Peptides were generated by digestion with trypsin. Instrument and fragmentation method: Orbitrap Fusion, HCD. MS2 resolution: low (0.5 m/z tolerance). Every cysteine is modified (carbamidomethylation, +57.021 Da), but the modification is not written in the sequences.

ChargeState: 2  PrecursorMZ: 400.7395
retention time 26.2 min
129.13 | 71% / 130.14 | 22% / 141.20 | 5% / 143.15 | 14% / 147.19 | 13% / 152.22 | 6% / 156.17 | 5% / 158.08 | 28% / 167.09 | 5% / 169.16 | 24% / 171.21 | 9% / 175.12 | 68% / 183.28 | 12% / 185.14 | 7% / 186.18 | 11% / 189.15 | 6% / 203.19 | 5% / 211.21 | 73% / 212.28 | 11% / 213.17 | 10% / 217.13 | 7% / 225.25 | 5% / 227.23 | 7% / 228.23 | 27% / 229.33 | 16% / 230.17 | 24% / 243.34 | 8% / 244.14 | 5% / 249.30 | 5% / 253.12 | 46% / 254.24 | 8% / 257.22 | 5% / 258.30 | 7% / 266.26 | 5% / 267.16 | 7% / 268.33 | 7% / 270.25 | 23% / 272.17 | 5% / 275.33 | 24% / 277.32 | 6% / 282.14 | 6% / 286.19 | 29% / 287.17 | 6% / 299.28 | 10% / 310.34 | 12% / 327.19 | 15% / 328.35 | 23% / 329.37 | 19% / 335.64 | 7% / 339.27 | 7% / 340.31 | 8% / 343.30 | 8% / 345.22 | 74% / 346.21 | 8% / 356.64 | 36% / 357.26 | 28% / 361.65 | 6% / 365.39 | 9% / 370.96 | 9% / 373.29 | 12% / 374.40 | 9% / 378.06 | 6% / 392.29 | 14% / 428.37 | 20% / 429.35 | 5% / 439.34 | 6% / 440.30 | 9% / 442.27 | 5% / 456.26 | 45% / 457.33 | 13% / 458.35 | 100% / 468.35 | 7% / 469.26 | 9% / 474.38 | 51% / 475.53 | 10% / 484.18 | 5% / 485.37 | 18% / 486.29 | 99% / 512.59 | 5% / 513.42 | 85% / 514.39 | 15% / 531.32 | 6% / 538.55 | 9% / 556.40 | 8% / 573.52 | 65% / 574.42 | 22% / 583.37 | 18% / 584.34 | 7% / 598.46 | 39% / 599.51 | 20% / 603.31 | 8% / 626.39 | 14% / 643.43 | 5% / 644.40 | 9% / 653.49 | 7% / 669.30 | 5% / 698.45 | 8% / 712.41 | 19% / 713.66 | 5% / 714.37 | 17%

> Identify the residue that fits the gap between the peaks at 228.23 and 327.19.
Gap of 98.96 observed, consistent with residue mass 99.07 for valine (V).

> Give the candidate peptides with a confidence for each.
ARVEGLR
Reliability: 0.98
Not ruled out: none in contention

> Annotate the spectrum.
175.12 y1; 211.21 b2-NH3; 228.23 b2; 270.25 y2-H2O; 299.28 a3; 310.34 b3-NH3; 327.19 b3; 345.22 y3; 439.34 b4-NH3; 456.26 b4; 457.33 b4 13C; 474.38 y4; 475.53 y4 13C; 513.42 b5; 514.39 b5 13C; 556.40 y5-NH3; 573.52 y5; 574.42 y5 13C; 626.39 b6

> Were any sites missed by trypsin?
Missed cleavage count: 1; located after R2.

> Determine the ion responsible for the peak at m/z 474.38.
m/z 474.38 is labelled y4, which refers to the last 4 residues (EGLR), charge 1+.